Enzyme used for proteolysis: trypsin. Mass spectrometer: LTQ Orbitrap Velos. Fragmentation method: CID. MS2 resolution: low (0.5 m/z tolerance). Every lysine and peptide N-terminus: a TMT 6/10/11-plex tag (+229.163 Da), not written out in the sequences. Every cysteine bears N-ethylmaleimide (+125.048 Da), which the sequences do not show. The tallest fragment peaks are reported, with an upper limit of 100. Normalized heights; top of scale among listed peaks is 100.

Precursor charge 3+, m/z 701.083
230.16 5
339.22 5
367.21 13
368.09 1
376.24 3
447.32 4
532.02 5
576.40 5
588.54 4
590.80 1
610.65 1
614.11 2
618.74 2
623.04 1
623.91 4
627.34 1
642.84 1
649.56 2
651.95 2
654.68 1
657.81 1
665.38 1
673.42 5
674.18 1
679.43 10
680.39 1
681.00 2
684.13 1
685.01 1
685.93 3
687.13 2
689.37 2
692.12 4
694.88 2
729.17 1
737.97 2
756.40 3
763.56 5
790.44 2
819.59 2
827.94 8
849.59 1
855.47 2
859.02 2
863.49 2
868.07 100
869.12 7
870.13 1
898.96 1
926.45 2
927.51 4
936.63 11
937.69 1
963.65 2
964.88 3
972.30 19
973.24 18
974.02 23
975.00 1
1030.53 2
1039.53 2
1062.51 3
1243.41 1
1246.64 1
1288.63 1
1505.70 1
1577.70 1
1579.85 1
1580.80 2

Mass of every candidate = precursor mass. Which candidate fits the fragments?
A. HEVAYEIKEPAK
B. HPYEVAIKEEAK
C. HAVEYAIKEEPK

B fits best.

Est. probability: 99%
Peak labels: 339.22: a(1), 367.21: b(1), 368.09: b(1)+i, 376.24: y(1), 447.32: y(2), 532.02: y(5)^2, 576.40: y(3), 588.54: y(6)^2, 623.91: y(7)^2, 673.42: y(8)^2, 756.40: b(4), 763.56: b(9)^2, 827.94: b(10)^2, 863.49: b(11)^2, 868.07: y(11)^2, 926.45: b(6), 1039.53: b(7), 1062.51: y(5)